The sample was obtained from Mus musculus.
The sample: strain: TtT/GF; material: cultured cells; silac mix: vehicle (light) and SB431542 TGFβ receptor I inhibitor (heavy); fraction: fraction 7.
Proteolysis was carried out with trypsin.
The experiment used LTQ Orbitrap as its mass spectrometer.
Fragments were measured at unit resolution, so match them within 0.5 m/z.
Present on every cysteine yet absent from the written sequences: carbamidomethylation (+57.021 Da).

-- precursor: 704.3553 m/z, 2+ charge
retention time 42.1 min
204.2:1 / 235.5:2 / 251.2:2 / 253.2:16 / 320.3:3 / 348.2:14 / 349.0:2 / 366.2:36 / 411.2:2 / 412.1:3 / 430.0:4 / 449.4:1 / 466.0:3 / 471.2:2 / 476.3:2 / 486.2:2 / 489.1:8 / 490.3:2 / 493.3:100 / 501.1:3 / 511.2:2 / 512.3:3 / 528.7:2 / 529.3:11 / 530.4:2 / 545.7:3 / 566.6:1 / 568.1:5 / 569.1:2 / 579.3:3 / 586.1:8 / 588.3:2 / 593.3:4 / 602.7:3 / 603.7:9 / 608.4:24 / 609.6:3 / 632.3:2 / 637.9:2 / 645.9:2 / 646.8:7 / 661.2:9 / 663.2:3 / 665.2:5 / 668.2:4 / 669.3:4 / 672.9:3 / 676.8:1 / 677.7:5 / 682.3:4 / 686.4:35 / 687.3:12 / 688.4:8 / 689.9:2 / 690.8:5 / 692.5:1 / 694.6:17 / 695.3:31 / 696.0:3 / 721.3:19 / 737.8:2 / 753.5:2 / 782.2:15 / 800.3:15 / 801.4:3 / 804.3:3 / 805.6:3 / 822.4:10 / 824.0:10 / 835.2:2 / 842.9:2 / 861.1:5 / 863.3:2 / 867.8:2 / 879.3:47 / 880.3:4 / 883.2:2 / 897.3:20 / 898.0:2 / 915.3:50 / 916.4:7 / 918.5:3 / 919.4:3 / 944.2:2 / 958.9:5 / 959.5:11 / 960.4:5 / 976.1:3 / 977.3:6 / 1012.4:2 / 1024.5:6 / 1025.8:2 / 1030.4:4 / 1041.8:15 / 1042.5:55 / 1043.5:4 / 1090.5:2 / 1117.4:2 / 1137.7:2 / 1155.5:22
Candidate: DHLYGTLDPNTR(+6.02) (very high)
PTMs: a heavy SILAC label on R12; Molecular formula: C54[13C]6H92N18O21; Calculated monoisotopic mass: 1406.6886 Da; Matched intensity: 63%; Bonds covered: 8 of 11; From protein: Cytoplasmic dynein 1 heavy chain 1 (Dync1h1, Q9JHU4); Location: 2260-2271; Taxon: Mus musculus; Measured neutral mass: 1406.696 Da
Fragment annotation: 493.3 = y4, 608.4 = y5, 721.3 = y6, 822.4 = y7, 879.3 = y8, 1042.5 = y9, 1155.5 = y10, 253.2 = b2, 366.2 = b3, 529.3 = b4, 586.1 = b5, 800.3 = b7, 915.3 = b8, 1012.4 = b9, 476.3 = y4-NH3, 1024.5 = y9-H2O, 348.2 = b3-H2O, 511.2 = b4-H2O, 669.3 = b6-H2O, 782.2 = b7-H2O, 897.3 = b8-H2O, 501.1 = a4, 695.3 = precursor-H2O++, 530.4 = b4 M+1, 801.4 = b7 M+1, 880.3 = y8 M+1, 916.4 = b8 M+1, 1043.5 = y9 M+1